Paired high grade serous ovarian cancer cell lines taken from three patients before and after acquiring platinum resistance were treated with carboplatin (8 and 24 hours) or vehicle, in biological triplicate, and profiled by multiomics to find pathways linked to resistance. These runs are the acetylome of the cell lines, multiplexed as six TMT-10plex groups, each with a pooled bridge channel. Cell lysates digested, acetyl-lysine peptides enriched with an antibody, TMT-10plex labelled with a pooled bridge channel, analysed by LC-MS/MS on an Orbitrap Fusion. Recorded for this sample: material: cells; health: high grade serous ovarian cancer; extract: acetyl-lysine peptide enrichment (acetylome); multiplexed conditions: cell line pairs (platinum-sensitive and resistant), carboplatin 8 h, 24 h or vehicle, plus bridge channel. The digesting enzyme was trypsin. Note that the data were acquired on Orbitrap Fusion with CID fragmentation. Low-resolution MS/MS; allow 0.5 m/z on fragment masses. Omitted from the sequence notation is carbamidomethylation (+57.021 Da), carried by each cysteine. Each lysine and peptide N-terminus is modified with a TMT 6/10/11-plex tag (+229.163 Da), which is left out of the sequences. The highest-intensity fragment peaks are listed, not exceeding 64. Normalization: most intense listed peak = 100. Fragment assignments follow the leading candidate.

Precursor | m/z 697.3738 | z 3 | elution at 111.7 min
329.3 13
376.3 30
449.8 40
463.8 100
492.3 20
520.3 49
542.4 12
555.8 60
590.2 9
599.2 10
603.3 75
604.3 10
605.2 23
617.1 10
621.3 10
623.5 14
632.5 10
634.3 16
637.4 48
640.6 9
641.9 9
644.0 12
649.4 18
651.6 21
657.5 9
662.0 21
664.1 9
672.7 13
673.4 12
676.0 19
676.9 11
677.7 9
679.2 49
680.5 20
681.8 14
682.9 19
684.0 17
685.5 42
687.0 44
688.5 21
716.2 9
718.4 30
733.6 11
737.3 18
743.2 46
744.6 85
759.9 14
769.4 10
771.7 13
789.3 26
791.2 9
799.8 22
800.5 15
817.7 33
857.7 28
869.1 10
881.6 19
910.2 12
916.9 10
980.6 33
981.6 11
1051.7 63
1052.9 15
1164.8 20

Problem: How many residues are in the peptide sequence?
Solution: Residue count: 17.

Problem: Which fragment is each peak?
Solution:
- y(3) +GPR, 329.3
- y(4) +Y, 492.3
- y(5) +L, 605.2
- y(6) +L, 718.4
- y(7) +V, 817.7
- y(8) +Y, 980.6
- y(9) +A, 1051.7
- y(10) +I, 1164.8
- y(11)²⁺ +H, 651.6
- y(12)²⁺ +W, 744.6
- b(5), 603.3
- b(6) +W, 789.3
- b(7)²⁺ +H, 463.8
- b(8)²⁺ +I, 520.3
- b(9)²⁺ +A, 555.8
- b(10)²⁺ +Y, 637.4
- b(11)²⁺ +V, 687.0
- b(12)²⁺ +L, 743.2
- b(14)²⁺ +LY, 881.6
- b(15)²⁺ +G, 910.2
- b(13)-H2O²⁺, 791.2
- b(5) 13C, 604.3
- y(8) 13C, 981.6

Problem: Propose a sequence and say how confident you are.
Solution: SGGGDWHIAYVLLYGPR
ID confidence: 0.99
Close rivals: none in contention

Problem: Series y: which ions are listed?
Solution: y3, y4, y5, y6, y7, y8, y9, y10, y11 and y12.

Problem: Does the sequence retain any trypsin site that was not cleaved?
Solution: None were missed.